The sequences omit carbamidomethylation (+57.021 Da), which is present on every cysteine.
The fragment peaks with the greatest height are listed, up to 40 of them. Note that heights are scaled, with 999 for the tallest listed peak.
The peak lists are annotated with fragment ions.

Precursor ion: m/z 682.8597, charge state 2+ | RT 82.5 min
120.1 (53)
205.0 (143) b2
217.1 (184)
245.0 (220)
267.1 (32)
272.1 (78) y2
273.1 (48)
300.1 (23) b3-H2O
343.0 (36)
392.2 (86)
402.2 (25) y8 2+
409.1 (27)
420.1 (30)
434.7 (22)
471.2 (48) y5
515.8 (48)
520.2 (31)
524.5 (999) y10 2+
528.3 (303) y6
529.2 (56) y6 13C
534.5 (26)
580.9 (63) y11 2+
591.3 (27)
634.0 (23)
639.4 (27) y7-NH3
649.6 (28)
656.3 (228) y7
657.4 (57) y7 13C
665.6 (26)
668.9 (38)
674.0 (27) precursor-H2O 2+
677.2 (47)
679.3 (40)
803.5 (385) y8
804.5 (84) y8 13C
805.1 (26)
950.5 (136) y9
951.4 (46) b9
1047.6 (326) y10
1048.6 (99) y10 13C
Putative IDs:
  FGLPFFQGGAAPR, high, 99%
Intensity explained: 74%; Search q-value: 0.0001; Neutral mass: 1363.705 Da; Order taken from the database: F1-G2, P12-R13

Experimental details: Sample: Methylorubrum extorquens PA1. The sample: strain: PA1; material: bacterial cells; setting: in planta (Arabidopsis thaliana phyllosphere). Enzyme used for proteolysis: trypsin. Instrument: Orbitrap Fusion; fragmentation: HCD. MS2 resolution: low (0.5 m/z tolerance).